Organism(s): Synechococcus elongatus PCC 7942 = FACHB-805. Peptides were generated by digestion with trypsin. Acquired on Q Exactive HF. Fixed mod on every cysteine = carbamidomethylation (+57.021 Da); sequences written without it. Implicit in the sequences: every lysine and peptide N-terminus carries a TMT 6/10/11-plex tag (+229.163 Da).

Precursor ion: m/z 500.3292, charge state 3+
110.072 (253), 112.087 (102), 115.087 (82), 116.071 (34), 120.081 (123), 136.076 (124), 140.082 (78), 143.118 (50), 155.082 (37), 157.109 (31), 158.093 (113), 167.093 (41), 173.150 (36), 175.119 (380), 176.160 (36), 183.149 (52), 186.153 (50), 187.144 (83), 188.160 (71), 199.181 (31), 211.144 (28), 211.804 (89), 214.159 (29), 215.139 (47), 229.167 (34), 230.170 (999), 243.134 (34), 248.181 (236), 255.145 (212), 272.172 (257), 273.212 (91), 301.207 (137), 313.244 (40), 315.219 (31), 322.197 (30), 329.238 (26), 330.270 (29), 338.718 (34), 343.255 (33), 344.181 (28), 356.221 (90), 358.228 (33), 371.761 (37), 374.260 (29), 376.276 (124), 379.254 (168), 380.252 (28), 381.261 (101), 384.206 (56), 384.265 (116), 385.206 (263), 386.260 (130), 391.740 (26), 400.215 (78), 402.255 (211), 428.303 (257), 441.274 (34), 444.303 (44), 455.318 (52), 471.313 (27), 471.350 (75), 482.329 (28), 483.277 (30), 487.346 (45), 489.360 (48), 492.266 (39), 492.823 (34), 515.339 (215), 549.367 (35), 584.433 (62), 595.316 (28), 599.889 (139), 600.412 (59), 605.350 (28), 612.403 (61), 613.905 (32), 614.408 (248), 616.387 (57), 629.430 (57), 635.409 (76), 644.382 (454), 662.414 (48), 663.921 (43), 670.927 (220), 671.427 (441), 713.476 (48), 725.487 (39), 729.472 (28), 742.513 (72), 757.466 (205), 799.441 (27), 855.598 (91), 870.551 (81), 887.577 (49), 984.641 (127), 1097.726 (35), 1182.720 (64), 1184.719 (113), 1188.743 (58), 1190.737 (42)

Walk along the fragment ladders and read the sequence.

The uncharged mass of the precursor at m/z 500.3292 (3+) is 1497.966 Da.

y series, read from the C-terminus, beginning at water plus a proton (19.018):
y1 175.119: +156.101 = R
y2 272.172: +97.053 = P
y3 629.430: +357.258 = K(+229.16)
y4 742.513: +113.083 = L/I
y5 855.598: +113.085 = L/I
y6 984.641: +129.043 = E
y7 1097.726: +113.085 = L/I
Subtract the last y ion from the whole peptide (MH+): 401.25 = a gap (could be A + T, after taking off the terminal +229.16, in either order)

b ions, from the N-terminus, starting at a proton (1.007):
b1 301.207: +300.200 = A with the terminal +229.16
b2 402.255: +101.048 = T
b3 515.339: +113.084 = L/I
b4 644.382: +129.043 = E
b5 757.466: +113.084 = L/I
b6 870.551: +113.085 = L/I
From the end of the b ladder to the whole peptide (MH+, less water): 610.41 = a stretch that the mass alone does not identify

Answer: the peptide is ATIELLKPR, with calculated mass 1497.965 Da. Note that the steps do not separate L from I.

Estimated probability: 0.99
Fragment annotation: 112.087 (Imm-R-NH3), 157.109 (y1-H2O), 158.093 (y1-NH3), 175.119 (y1), 230.170 (intact tag), 255.145 (y2-NH3), 272.172 (y2), 273.212 (a1), 301.207 (b1), 315.219 (y3^2+), 344.181 (int. TIE), 356.221 (int. IEL), 371.761 (y4^2+), 374.260 (a2), 402.255 (b2), 428.303 (y5^2+), 487.346 (a3), 492.823 (y6^2+), 515.339 (b3), 549.367 (y7^2+), 584.433 (int. LLK), 599.889 (y8^2+), 612.403 (y3-NH3), 614.408 (b7^2+), 616.387 (a4), 629.430 (y3), 644.382 (b4), 713.476 (int. ELLK), 725.487 (y4-NH3), 729.472 (a5), 742.513 (y4), 757.466 (b5), 855.598 (y5), 870.551 (b6), 984.641 (y6), 1097.726 (y7)